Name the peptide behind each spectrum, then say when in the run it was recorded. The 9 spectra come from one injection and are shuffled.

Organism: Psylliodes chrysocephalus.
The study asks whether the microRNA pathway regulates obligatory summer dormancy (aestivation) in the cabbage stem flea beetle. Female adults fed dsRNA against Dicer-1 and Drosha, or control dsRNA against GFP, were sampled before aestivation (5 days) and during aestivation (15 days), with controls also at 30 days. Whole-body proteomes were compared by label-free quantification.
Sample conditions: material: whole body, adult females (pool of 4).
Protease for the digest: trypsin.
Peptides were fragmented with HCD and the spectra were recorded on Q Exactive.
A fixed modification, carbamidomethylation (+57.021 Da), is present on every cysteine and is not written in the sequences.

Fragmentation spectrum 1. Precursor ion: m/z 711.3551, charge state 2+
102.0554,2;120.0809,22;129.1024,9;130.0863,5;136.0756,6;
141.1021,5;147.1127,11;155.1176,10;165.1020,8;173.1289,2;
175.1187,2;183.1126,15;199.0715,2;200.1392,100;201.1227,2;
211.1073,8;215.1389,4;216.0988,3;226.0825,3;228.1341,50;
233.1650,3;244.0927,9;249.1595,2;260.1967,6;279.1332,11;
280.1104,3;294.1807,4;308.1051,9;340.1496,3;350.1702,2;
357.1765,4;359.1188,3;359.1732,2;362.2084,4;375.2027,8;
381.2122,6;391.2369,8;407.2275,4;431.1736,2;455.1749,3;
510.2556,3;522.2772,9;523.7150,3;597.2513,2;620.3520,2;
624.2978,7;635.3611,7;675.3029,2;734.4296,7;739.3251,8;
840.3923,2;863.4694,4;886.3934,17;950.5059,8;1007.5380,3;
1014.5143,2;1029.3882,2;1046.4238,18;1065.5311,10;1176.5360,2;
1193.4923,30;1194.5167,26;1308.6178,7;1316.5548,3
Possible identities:
* INEDSEVLMMIK (99%)
Peaks accounted for: 200.14: a2; 228.13: b2; 147.11: y1; 1065.53: y9; 129.10: y1-H2O; 244.09: internal-NE; 522.28: y4; 950.51: y8; 211.11: b2-NH3; 391.24: y3; 1308.62: y11; 635.36: y5; 734.43: y6; 260.20: y2; 130.09: y1-NH3; 863.47: y7; 357.18: b3; 216.10: internal-NE-CO; 359.12: internal-NED; 340.15: b3-NH3; 226.08: internal-NE-H2O; 455.17: b4-NH3; 431.17: internal-DSEV; 102.06: imm. E
Probably co-isolated: NIFCFDNESFK [z=2] - 294.18: y2; 375.20: b3; 381.21: y3; 510.26: y4; 624.30: y5; 739.33: y6; 886.39: y7; 1046.42: y8; 1193.49: y9
tR = 55.5 min

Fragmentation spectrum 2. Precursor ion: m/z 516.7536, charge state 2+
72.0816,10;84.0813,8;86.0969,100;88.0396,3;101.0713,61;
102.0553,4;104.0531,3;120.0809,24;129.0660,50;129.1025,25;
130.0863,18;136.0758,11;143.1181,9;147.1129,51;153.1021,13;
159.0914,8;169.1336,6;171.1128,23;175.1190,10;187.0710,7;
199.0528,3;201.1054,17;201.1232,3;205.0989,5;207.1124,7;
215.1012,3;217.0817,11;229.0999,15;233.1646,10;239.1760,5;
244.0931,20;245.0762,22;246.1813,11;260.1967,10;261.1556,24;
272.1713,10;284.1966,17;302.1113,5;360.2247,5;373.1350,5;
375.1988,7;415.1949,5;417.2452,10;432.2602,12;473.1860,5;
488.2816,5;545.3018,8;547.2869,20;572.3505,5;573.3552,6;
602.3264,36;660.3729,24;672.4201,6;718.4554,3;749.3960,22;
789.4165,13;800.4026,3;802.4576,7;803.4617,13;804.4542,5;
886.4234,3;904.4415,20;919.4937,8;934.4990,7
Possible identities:
* GADELDWVK (99%)
Peaks accounted for: 86.10: imm. L/I; 101.07: a2; 147.11: y1; 129.07: b2; 129.10: y1-H2O; 660.37: y5; 245.08: internal-DE; 244.09: b3; 547.29: y4; 904.44: y7; 130.09: y1-NH3; 789.42: y6; 432.26: y3; 217.08: internal-DE-CO; 246.18: y2; 72.08: imm. V; 84.08: imm. K-NH3; 159.09: imm. W; 187.07: internal-AD; 473.19: internal-DELD; 373.14: b4; 302.11: internal-DW; 415.19: internal-LDW; 102.06: imm. E; 886.42: y7-H2O; 88.04: imm. D
tR = 38.7 min

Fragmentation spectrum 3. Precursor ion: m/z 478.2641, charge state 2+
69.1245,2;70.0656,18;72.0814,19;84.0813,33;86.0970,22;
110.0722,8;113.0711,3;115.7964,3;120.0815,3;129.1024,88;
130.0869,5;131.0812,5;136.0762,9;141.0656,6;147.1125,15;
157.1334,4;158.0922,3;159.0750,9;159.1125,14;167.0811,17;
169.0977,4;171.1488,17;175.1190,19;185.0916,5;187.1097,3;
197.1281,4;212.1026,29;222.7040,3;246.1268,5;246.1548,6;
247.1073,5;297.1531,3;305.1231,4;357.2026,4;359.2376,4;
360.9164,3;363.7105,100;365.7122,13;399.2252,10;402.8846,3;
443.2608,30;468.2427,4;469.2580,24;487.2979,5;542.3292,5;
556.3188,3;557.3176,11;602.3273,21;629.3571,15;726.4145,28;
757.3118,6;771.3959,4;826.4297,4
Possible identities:
* ASAPSVPQAK (99%)
Peaks accounted for: 363.71: y7^2+; 129.10: y1-H2O; 84.08: imm. K-NH3; 443.26: y4; 212.10: b3-H2O; 726.41: y7; 469.26: parent-H2O^2+; 72.08: imm. V; 70.07: imm. P; 167.08: internal-PS-H2O; 147.11: y1; 629.36: y6; 399.23: y8^2+; 159.08: b2; 141.07: b2-H2O; 185.09: internal-PS; 131.08: a2; 542.33: y5; 130.09: y1-NH3; 197.13: internal-VP; 169.10: internal-AP; 297.15: internal-PQA
tR = 16.0 min

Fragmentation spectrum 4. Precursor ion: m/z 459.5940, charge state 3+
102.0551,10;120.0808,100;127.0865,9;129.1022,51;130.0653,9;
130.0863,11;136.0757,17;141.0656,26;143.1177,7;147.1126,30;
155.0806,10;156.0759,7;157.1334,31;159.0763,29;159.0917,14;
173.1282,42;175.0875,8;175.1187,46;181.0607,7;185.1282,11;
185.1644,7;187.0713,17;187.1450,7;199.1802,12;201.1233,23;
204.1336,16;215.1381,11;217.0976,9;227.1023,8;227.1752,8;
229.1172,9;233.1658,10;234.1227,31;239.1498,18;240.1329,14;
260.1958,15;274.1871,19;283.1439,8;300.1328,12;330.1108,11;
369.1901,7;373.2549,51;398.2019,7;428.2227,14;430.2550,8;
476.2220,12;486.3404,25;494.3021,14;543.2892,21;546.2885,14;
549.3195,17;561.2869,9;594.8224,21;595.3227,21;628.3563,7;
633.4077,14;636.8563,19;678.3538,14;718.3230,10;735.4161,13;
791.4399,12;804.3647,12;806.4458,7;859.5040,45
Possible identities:
* NFQKPEFLVVR (99%)
Peaks accounted for: 120.08: imm. F; 373.25: y3; 175.12: y1; 859.50: y7; 234.12: a2; 486.34: y4; 543.29: b9-H2O^2+; 274.19: y2; 633.41: y5; 494.30: y8^2+; 102.06: imm. E; 430.26: y7^2+
tR = 37.0 min

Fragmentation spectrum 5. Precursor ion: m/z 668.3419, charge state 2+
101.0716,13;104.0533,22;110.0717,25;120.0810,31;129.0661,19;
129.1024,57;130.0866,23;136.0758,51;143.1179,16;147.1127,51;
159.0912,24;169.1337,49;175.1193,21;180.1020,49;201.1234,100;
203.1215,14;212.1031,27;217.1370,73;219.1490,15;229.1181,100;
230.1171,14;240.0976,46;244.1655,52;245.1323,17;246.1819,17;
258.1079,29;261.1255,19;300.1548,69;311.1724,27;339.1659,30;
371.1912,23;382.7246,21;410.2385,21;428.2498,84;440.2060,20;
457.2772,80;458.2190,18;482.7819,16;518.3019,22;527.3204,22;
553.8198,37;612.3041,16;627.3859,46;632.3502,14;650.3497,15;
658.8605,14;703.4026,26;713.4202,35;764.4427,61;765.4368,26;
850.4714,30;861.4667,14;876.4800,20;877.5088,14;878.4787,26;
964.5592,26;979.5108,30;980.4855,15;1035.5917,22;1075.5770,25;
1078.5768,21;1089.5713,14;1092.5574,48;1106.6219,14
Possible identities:
* EQVEFAVEAVSK (98%)
Peaks accounted for: 129.10: y1-H2O; 147.11: y1; 240.10: b2-H2O; 120.08: imm. F; 339.17: b3-H2O; 850.47: y8; 979.51: y9; 258.11: b2; 703.40: y7; 130.09: y1-NH3; 1078.58: y10; 230.12: a2; 101.07: imm. Q
tR = 39.4 min

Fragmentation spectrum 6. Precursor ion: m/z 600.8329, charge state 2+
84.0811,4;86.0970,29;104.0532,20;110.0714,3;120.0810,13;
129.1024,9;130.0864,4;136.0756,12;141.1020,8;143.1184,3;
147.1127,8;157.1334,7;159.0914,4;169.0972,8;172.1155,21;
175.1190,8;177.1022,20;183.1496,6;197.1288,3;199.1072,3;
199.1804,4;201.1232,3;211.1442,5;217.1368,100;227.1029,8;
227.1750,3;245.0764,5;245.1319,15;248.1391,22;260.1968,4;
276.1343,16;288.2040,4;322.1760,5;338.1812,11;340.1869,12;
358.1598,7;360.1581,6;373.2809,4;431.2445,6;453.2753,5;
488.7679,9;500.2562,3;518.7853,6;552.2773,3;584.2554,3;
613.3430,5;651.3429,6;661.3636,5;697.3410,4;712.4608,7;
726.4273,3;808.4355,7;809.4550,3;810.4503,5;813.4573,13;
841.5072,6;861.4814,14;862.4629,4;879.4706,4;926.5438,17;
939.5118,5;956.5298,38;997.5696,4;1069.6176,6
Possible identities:
* MIDELPELLK (99%)
Peaks accounted for: 217.14: a2; 956.53: y8; 86.10: imm. L/I; 104.05: imm. M; 245.13: b2; 340.19: internal-ELP; 129.10: y1-H2O; 147.11: y1; 227.10: internal-PE; 712.46: y6; 358.16: internal-IDE; 1069.62: y9; 183.15: internal-LP-CO; 360.16: b3; 841.51: y7; 245.08: internal-DE; 939.51: y8-NH3; 322.18: internal-ELP-H2O; 211.14: internal-LP; 260.20: y2; 373.28: y3; 199.18: internal-LL-CO; 130.09: y1-NH3; 84.08: imm. K-NH3; 199.11: internal-PE-CO; 227.18: internal-LL
tR = 61.8 min

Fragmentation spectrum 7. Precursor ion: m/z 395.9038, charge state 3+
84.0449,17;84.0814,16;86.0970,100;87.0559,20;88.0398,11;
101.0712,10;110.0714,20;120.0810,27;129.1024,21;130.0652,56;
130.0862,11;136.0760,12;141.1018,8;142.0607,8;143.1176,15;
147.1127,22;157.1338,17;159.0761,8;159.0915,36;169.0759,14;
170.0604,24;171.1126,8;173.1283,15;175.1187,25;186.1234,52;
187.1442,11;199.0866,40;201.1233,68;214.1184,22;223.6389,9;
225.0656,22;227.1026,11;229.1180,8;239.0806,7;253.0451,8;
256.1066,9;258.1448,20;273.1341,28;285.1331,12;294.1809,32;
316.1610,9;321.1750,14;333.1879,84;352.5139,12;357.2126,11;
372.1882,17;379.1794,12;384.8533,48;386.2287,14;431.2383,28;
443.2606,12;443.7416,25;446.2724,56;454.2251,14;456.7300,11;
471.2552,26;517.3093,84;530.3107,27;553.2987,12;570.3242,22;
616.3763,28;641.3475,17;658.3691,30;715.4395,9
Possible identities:
* NVTGVVVAIGTR (99%)
Peaks accounted for: 86.10: imm. L/I; 333.19: y3; 517.31: y5; 446.27: y4; 186.12: a2; 616.38: y6; 471.26: b5; 175.12: y1; 214.12: b2; 570.32: b6; 87.06: a1; 258.14: internal-VTG; 372.19: b4; 454.23: b5-NH3; 553.30: b6-NH3; 443.26: a5; 357.21: internal-VTGV; 715.44: y7; 316.16: y3-NH3; 223.64: y4^2+
tR = 38.5 min

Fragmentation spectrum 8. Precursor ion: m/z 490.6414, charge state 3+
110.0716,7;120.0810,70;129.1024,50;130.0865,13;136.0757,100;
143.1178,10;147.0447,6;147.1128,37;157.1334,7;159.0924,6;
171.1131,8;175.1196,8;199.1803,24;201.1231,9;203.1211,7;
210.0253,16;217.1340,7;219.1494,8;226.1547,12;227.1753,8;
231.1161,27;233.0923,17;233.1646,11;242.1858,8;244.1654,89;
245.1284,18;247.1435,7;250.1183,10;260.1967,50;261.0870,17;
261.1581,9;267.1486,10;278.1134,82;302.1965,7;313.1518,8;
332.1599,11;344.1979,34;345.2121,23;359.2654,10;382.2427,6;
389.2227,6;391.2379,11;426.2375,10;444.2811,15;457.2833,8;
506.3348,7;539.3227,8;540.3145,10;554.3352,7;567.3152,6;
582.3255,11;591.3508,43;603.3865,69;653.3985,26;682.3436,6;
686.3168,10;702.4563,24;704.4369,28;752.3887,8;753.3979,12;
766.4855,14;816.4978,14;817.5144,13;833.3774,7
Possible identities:
* VKPTGGILLFVTPK (99%)
Peaks accounted for: 244.17: y2; 120.08: imm. F; 129.10: y1-H2O; 591.35: y5; 147.11: y1; 704.44: y6; 653.40: b7; 345.21: y3; 444.28: y4; 766.49: b8; 130.09: y1-NH3; 817.51: y7; 226.15: y2-H2O; 426.24: internal-PTGGI; 540.31: b6; 539.32: internal-PTGGIL; 313.15: internal-PTGG
tR = 48.4 min

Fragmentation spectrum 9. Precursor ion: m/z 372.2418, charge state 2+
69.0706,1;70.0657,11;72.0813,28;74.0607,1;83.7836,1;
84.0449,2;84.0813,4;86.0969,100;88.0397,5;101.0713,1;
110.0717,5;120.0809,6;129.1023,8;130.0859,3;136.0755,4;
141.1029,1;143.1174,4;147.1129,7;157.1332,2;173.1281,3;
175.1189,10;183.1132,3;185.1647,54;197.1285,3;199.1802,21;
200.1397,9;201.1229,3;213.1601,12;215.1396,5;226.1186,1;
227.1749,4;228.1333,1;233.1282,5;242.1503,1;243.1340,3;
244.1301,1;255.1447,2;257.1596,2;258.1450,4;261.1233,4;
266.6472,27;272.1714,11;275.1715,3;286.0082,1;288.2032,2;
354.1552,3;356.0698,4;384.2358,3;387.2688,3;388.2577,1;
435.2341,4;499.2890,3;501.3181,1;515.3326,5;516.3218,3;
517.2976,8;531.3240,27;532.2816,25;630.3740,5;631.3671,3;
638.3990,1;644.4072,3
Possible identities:
* VIGSVIR (95%)
Peaks accounted for: 86.10: imm. L/I; 185.16: a2; 72.08: imm. V; 531.32: y5; 213.16: b2; 175.12: y1; 258.15: internal-IGS; 644.41: y6; 387.27: y3; 288.20: y2; 257.16: y5-H2O^2+; 226.12: internal-GSV-H2O; 244.13: internal-GSV
tR = 22.2 min